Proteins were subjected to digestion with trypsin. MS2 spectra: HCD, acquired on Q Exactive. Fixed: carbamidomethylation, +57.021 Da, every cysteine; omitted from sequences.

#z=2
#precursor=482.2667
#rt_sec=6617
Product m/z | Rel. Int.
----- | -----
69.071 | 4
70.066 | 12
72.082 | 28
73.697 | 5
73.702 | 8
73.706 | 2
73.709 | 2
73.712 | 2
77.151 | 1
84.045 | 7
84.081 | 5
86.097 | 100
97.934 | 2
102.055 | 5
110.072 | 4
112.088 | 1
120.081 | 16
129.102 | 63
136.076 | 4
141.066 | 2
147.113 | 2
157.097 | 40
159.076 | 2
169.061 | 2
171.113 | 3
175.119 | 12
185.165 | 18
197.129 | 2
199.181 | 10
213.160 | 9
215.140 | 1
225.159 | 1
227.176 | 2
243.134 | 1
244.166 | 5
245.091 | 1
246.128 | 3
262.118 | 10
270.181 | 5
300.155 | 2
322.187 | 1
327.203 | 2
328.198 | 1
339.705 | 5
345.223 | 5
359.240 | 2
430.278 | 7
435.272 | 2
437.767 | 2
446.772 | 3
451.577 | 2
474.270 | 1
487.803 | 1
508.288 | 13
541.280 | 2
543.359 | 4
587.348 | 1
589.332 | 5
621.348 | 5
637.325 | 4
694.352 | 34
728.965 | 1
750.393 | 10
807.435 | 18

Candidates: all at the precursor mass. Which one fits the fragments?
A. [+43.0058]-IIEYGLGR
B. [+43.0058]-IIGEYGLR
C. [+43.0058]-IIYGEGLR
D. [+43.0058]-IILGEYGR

Option B, [+43.0058]-IIGEYGLR.

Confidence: 0.90
Fragment ions:
84.045  imm(E-H2O)
86.097  imm(L/I)
102.055  imm(E)
112.088  imm(R-NH3)
129.102  a1
136.076  imm(Y)
157.097  b1
171.113  int(IG)
175.119  y1
270.181  b2
300.155  int(IGE)
327.203  b3
328.198  y3-NH3
345.223  y3
508.288  y4
637.325  y5
694.352  y6
807.435  y7